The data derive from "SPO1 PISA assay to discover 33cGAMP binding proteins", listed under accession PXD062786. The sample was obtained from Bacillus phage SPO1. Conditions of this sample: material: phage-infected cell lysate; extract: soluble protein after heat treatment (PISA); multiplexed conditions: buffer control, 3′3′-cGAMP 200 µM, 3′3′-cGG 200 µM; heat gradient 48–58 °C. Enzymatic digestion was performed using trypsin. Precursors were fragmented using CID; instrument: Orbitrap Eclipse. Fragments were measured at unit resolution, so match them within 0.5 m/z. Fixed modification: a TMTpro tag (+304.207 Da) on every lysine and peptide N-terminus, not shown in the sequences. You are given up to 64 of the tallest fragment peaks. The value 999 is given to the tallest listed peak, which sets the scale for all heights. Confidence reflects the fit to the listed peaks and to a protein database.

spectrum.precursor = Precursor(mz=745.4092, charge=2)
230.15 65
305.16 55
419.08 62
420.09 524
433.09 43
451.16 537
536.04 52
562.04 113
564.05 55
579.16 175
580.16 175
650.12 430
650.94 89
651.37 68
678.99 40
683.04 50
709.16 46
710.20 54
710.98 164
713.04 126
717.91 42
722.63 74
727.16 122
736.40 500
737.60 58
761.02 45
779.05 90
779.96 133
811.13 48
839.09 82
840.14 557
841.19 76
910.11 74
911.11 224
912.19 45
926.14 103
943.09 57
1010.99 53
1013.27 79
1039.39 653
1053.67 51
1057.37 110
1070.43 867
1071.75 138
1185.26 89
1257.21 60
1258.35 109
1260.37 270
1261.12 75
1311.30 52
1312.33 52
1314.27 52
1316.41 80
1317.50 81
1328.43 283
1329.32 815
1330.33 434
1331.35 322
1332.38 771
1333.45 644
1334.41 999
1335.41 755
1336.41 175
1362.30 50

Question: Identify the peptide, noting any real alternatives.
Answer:
1. DGSFEAQK	0.99

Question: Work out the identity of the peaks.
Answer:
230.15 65 [unassigned]
305.16 55 [unassigned]
419.08 62 [unassigned]
420.09 524 [b(1)]
433.09 43 [y(1)-18]
451.16 537 [y(1)]
536.04 52 [a(3)]
562.04 113 [y(2)-17]
564.05 55 [b(3)]
579.16 175 [y(2)]
580.16 175 [unassigned]
650.12 430 [y(3)]
650.94 89 [y(3) isotope]
651.37 68 [unassigned]
678.99 40 [unassigned]
683.04 50 [unassigned]
709.16 46 [unassigned]
710.20 54 [unassigned]
710.98 164 [b(4)]
713.04 126 [unassigned]
717.91 42 [unassigned]
722.63 74 [unassigned]
727.16 122 [unassigned]
736.40 500 [precursor-18(2+)]
737.60 58 [unassigned]
761.02 45 [unassigned]
779.05 90 [y(4)]
779.96 133 [unassigned]
811.13 48 [unassigned]
839.09 82 [unassigned]
840.14 557 [b(5)]
841.19 76 [b(5) isotope]
910.11 74 [unassigned]
911.11 224 [b(6)]
912.19 45 [b(6) isotope]
926.14 103 [y(5)]
943.09 57 [unassigned]
1010.99 53 [unassigned]
1013.27 79 [y(6)]
1039.39 653 [b(7)]
1053.67 51 [unassigned]
1057.37 110 [unassigned]
1070.43 867 [y(7)]
1071.75 138 [unassigned]
1185.26 89 [unassigned]
1257.21 60 [unassigned]
1258.35 109 [unassigned]
1260.37 270 [unassigned]
1261.12 75 [unassigned]
1311.30 52 [unassigned]
1312.33 52 [unassigned]
1314.27 52 [unassigned]
1316.41 80 [unassigned]
1317.50 81 [unassigned]
1328.43 283 [unassigned]
1329.32 815 [unassigned]
1330.33 434 [unassigned]
1331.35 322 [unassigned]
1332.38 771 [unassigned]
1333.45 644 [unassigned]
1334.41 999 [unassigned]
1335.41 755 [unassigned]
1336.41 175 [unassigned]
1362.30 50 [unassigned]

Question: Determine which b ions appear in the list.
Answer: b1, b3, b4, b5, b6 and b7.